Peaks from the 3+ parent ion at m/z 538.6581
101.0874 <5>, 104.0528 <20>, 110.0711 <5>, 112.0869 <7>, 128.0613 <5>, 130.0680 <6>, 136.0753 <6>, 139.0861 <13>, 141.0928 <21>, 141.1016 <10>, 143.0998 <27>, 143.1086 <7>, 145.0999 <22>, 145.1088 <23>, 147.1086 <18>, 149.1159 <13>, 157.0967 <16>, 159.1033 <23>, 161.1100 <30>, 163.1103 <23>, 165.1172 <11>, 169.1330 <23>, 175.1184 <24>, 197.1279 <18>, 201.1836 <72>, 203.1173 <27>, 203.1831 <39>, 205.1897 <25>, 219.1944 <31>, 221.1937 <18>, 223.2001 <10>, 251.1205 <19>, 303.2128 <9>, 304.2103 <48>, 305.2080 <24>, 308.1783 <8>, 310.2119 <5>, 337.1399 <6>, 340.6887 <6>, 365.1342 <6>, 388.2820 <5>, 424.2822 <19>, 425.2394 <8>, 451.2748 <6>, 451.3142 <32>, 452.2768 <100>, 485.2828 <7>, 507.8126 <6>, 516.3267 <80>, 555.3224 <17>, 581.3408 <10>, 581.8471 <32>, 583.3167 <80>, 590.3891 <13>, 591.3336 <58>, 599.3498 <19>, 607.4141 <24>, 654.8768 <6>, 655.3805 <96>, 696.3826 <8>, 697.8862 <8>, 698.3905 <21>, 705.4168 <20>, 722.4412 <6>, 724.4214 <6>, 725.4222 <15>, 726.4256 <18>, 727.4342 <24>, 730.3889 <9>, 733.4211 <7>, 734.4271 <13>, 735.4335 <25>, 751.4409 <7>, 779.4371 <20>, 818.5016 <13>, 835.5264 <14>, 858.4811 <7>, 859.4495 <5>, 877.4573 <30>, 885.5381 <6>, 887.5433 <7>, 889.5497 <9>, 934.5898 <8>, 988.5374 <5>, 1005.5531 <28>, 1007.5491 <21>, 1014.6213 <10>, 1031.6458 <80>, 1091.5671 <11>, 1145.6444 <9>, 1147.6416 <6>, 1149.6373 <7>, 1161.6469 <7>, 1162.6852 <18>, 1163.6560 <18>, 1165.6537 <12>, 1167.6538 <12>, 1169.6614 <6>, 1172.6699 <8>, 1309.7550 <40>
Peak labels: 451.3142 -> y1 | 607.4141 -> y2 | 304.2103 -> y2 2+ | 722.4412 -> y3 | 835.5264 -> y4 | 934.5898 -> y5 | 1031.6458 -> y6 | 516.3267 -> y6 2+ | 1162.6852 -> y7 | 581.8471 -> y7 2+ | 452.2768 -> b1 | 583.3167 -> b2 | 779.4371 -> b4 | 1007.5491 -> b6 | 1163.6560 -> b7 | 590.3891 -> y2-NH3 | 705.4168 -> y3-NH3 | 818.5016 -> y4-NH3 | 1014.6213 -> y6-NH3 | 507.8126 -> y6-NH3 2+ | 1145.6444 -> b7-H2O | 424.2822 -> a1 | 555.3224 -> a2 | 751.4409 -> a4 | 310.2119 -> internal-PVI | 425.2394 -> internal-PVID | 581.3408 -> internal-PVIDR | 104.0528 -> M immonium | 112.0869 -> R-NH3 immonium | 305.2080 -> tag ion
Proposed sequence: [+304.2054]-FMPVIDRK[+304.2054]
ID confidence: 0.99
Formula: C60[13C]14H124N18[15N]2O17S
Calculated monoisotopic mass: 1612.9584 Da
Precursor error: -3.7 ppm
Residues whose order the peaks leave open: none

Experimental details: The specimen is from Triticum aestivum. Recorded for this sample: strain: near-isogenic line pair qDSI.4B.1-8; material: flag leaf; time: 7 days after anthesis; fraction: 8. Digestion enzyme: trypsin. MS used: Q Exactive HF.